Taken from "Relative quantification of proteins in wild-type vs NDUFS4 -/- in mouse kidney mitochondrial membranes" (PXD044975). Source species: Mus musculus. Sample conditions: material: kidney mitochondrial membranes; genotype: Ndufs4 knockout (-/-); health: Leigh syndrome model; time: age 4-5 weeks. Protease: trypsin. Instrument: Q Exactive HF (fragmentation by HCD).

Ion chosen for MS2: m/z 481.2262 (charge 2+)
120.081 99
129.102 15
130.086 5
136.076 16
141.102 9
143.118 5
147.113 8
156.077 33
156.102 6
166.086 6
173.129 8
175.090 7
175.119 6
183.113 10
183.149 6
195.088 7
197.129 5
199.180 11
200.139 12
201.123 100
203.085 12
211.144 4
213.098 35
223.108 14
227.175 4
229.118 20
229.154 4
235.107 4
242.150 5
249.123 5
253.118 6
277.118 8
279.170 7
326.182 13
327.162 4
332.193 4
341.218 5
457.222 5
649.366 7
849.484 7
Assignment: DIEFMIGH (0.99)
Mods: none
Monoisotopic mass: 960.4375 Da
Share of listed intensity explained: 59%
Bonds covered: 5 of 7
Taxon: Mus musculus
Precursor neutral mass: 960.438 Da
Ions assigned:
201.123,a2
120.081,immonium F
213.098,y2
156.077,y1
229.118,b2
326.182,y3
277.118,internal EF
195.088,y2-H2O
249.123,internal EF-CO
457.222,y4